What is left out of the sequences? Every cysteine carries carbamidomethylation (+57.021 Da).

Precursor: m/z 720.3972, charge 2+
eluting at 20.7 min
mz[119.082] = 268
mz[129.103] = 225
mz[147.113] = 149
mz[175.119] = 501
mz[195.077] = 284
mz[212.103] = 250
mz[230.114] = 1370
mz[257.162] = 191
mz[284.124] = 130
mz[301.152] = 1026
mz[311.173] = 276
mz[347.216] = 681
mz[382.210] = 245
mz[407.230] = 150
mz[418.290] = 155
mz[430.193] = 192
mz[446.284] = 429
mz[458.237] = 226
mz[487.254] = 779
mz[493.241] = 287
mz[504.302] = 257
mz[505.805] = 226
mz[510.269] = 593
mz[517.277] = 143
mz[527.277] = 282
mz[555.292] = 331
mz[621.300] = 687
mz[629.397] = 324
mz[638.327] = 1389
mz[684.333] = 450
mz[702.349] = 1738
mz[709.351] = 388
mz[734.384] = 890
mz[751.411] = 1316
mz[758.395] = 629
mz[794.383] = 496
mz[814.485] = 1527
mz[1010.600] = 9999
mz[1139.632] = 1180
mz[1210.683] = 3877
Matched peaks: {"1010.60": "y9", "1210.68": "y11", "814.49": "y7", "638.33": "int PVNAQQ", "230.11": "b2", "1139.63": "y10", "301.15": "b3", "510.27": "int PVNAQ", "629.40": "y5", "311.17": "int PVN", "212.10": "b2-H2O", "382.21": "int PVNA", "505.81": "y9 2+", "129.10": "y1-H2O", "430.19": "b4", "147.11": "y1", "284.12": "b3-NH3"}
Best hit: TQAEPVNAQQILK
Conf.: almost certain, 99%
Other contenders: -
Mods: none
Formula: C62H106N18O21
Mass error: +1.3 ppm
Bond coverage: 6 of 12
Source protein: Uncharacterized protein (PPAR00522_LOCUS695, A0A7S0UMR7)
Position in protein: 128-140
Neutral mass: 1438.780 Da
Residues the ladder does not order: T1-Q2, P5-V6, N7-A8, Q9-L12

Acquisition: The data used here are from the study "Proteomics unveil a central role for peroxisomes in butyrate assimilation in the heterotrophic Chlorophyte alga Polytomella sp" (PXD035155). Organism(s): Polytomella sp. SAG 198.80. Experimental condition: strain: SAG 198.80; material: cells; medium: HAP medium with acetate (1 gC/L); time: exponential growth phase. Proteolysis was carried out with trypsin. Measured on Q Exactive HF.